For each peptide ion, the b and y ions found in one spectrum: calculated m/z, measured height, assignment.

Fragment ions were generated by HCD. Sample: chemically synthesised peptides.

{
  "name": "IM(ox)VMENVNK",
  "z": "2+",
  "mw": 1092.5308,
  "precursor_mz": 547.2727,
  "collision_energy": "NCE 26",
  "peaks": [[147.1128, 4, "y1"], [261.1267, 42, "b2"], [261.1557, 9, "y2"], [360.1952, 14, "b3"], [474.2671, 6, "y4"], [490.7306, 19, "y8²⁺"], [491.2356, 10, "b4"], [603.3097, 12, "y5"], [620.2783, 1, "b5"], [734.3502, 37, "y6"], [833.4186, 100, "y7"], [980.4540, 18, "y8"]]
}

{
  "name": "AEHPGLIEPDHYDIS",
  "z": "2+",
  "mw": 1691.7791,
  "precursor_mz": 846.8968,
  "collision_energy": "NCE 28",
  "peaks": [[110.0706, 24, "imm H"], [219.1339, 3, "y2"], [338.1459, 70, "b3"], [435.1987, 1, "b4"], [492.2201, 3, "b5"], [497.2242, 2, "y4"], [598.7884, 21, "b11²⁺"], [605.3042, 7, "b6"], [634.2831, 6, "y5"], [678.3275, 7, "y12²⁺"], [680.3200, 15, "b12²⁺"], [718.3882, 8, "b7"], [737.8335, 100, "b13²⁺"], [746.8570, 14, "y13²⁺"], [794.3755, 31, "b14²⁺"], [846.3629, 8, "y7"], [975.4054, 4, "y8"], [1059.5105, 8, "b10"], [1088.4895, 3, "y9"], [1196.5695, 5, "b11"], [1201.5735, 1, "y10"], [1258.5950, 4, "y11"], [1355.6478, 32, "y12"]]
}

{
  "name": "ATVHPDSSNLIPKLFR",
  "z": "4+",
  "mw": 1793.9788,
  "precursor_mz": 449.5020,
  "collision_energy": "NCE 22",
  "peaks": [[173.0921, 15, "b2"], [330.7132, 18, "y5²⁺"], [387.2552, 1, "y6²⁺"], [409.2194, 3, "b4"], [435.2714, 3, "y3"], [455.2067, 4, "b9²⁺"], [462.9295, 21, "y12³⁺"], [500.8188, 2, "y8²⁺"], [508.6158, 26, "y13³⁺"], [511.7487, 3, "b10²⁺"], [541.6386, 83, "y14³⁺"], [575.3212, 100, "y15³⁺"], [587.8508, 6, "y10²⁺"], [645.3643, 3, "y11²⁺"], [660.4191, 43, "y5"], [693.8906, 86, "y12²⁺"], [762.4201, 1, "y13²⁺"], [773.5032, 1, "y6"], [909.4061, 6, "b9"], [1022.4902, 1, "b10"]]
}

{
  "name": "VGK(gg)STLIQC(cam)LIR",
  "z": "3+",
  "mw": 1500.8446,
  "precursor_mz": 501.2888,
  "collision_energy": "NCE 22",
  "peaks": [[157.0972, 2, "b2"], [175.1190, 11, "y1"], [281.1625, 5, "y4²⁺"], [288.2030, 11, "y2"], [345.1918, 26, "y5²⁺"], [350.7030, 12, "b6²⁺"], [399.2350, 3, "b3"], [401.2871, 13, "y3"], [401.7338, 22, "y6²⁺"], [407.2451, 15, "b7²⁺"], [458.2758, 3, "y7²⁺"], [471.2744, 11, "b8²⁺"], [486.2671, 2, "b4"], [551.2897, 5, "b9²⁺"], [552.3157, 1, "y9²⁺"], [561.3177, 62, "y4"], [587.3148, 6, "b5"], [607.8317, 2, "b10²⁺"], [673.3846, 10, "y10²⁺"], [689.3763, 100, "y5"], [700.3988, 86, "b6"], [701.8954, 11, "y11²⁺"], [802.4604, 20, "y6"], [813.4828, 25, "b7"], [941.5414, 3, "b8"]]
}